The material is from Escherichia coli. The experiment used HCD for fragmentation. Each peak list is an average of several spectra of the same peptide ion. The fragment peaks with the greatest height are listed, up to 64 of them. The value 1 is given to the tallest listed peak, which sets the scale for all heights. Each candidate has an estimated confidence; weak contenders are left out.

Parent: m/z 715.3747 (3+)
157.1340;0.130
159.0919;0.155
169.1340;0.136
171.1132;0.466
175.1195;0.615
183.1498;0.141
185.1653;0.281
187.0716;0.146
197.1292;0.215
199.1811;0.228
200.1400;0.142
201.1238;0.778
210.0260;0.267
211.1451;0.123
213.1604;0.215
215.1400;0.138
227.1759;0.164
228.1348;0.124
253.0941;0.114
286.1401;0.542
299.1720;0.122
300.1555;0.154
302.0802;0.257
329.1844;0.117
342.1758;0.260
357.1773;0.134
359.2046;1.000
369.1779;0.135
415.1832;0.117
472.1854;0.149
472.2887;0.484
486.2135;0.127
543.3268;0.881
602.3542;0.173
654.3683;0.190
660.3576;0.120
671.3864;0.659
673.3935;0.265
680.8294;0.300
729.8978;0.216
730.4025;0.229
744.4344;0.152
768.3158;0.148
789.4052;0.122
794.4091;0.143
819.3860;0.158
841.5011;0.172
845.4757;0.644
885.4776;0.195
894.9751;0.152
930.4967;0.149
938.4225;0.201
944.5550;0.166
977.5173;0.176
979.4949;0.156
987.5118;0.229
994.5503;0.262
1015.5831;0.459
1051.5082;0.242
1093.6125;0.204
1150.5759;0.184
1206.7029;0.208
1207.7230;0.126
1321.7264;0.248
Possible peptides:
* GLDASIEHDIVH(ox)GLQALPSR (99%)
Modifications: oxidation on H12; Theoretical neutral mass: 2143.1022 Da; Protein: Glutamine--fructose-6-phosphate aminotransferase [isomerizing] (glmS, P17169); Location: 425-444; Taxon: Escherichia coli; Order taken from the database: G1-L2, S5-E7, H12-G13, P18-S19
Peak annotations: b2+ 171.1132 | y1+ 175.1195 | internal-LP-CO 183.1498 | internal-IV-CO 185.1653 | internal-DA 187.0716 | internal-SI 201.1238 | internal-LP 211.1451 | internal-IV 213.1604 | y4-NH3++ 228.1348 | internal-HD 253.0941 | b3+ 286.1401 | internal-GLQ 299.1720 | internal-LDA 300.1555 | a4+ 329.1844 | y3-NH3+ 342.1758 | b4+ 357.1773 | y3+ 359.2046 | y4+ 472.2887 | y5+ 543.3268 | y6+ 671.3864 | b13++ 680.8294 | y13++ 729.8978 | y13++ iso1 730.4025 | y16-H2O++ 885.4776 | b9+ 938.4225 | y9-NH3+ 977.5173 | y18++ 987.5118 | y9+ 994.5503 | b10+ 1051.5082 | y10+ 1093.6125 | b11+ 1150.5759 | y11+ 1206.7029 | y11+ iso1 1207.7230 | y12+ 1321.7264